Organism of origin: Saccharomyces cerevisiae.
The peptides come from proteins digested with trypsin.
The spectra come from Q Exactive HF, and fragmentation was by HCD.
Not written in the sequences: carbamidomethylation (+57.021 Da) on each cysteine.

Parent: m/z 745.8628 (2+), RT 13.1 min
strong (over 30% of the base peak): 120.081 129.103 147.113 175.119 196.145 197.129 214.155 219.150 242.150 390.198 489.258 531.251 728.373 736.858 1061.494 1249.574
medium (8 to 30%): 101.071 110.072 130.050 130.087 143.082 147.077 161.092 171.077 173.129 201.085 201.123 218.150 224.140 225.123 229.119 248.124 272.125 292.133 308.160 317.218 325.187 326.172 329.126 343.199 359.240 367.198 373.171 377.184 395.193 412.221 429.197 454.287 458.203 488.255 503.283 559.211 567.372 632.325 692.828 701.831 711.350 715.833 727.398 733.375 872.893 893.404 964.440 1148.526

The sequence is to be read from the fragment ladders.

The precursor ion at m/z 745.8628 carries charge 2+, so its neutral mass is 1489.711 Da.

The y ions, taken from the C-terminus, build up from water plus a proton (19.018):
y1 147.113: +128.095 = K
y3 390.198: +243.085 = a gap consistent with D + Q, or E + N, or G + W
y4 503.283: +113.085 = L/I
y5 632.325: +129.042 = E
y6 733.375: +101.050 = T
y7 893.404: +160.029 = C(+57.02)
y8 964.440: +71.036 = A
y9 1061.494: +97.054 = P
y10 1148.526: +87.032 = S
y11 1249.574: +101.048 = T
The whole peptide (MH+) lies 241.14 above the last y ion, matching a gap consistent with L/I + Q

The b series is read from the N-terminus and starts from a proton (1.007):
b2 242.150: +241.143 = a gap consistent with L/I + Q
b3 343.199: +101.049 = T

These steps get as far as {241.143}TSPACTEL{243.085}K, leaving the gaps open. Read L as L or I.

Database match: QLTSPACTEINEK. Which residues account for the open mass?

- QL: calculated 241.143, observed 241.143
- NE: calculated 243.086, observed 243.085
Peptide mass: 1489.708 Da (calculated).

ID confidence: near certain, 99%
Fragment ions: 1061.494 -> y9 | 214.155 -> a2 | 531.251 -> y9^2 | 129.103 -> y1-H2O | 242.150 -> b2 | 736.858 -> prec-H2O^2 | 1249.574 -> y11 | 147.113 -> y1 | 390.198 -> y3 | 1148.526 -> y10 | 893.404 -> y7 | 326.172 -> b3-NH3 | 224.140 -> b2-H2O | 503.283 -> y4 | 101.071 -> a1 | 964.440 -> y8 | 225.123 -> b2-NH3 | 733.375 -> y6 | 343.199 -> b3 | 325.187 -> b3-H2O | 412.221 -> b4-H2O | 130.087 -> y1-NH3 | 632.325 -> y5 | 373.171 -> y3-NH3 | 329.126 -> int(PAC)